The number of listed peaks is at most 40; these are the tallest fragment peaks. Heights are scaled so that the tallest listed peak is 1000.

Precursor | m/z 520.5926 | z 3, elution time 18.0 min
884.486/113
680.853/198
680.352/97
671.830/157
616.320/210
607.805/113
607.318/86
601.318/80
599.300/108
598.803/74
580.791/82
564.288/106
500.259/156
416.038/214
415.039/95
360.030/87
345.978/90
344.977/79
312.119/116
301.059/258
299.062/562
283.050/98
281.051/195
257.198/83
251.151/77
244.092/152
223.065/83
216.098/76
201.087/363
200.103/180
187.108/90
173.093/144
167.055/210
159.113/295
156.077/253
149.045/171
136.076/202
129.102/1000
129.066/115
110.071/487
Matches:
1. AGDDKKGIVDQSQQA	99%
Formula: C63H106N20O26; Calculated mass: 1558.7587 Da; Intensity explained: 23%; Cleavages seen: 7 of 14; Protein match: 14-3-3 protein zeta/delta (YWHAZ, P63104); Protein positions: 134-148; Taxon: Homo sapiens; Order not shown by the fragments: A1-G2, D4-V9, Q14-A15
Interpreted peaks:
m/z 129.066: b2
m/z 200.103: y2-H2O
m/z 201.087: y2-NH3
m/z 216.098: a3
m/z 244.092: b3
m/z 500.259: b10 2+
m/z 564.288: b11 2+
m/z 598.803: b12-H2O 2+
m/z 599.300: b12-H2O 2+ isotope
m/z 607.805: b12 2+
m/z 671.830: b13 2+
m/z 884.486: b9

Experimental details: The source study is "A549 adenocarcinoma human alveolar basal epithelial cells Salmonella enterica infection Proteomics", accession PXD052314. The study covers Escherichia coli and Homo sapiens. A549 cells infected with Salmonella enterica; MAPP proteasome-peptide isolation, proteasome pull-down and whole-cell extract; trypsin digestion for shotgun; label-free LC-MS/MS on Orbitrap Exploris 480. Experimental condition: strain: A549; material: cells. Protease digestion: not performed. For these measurements the instrument was Orbitrap Exploris 480 and fragmentation was done by HCD.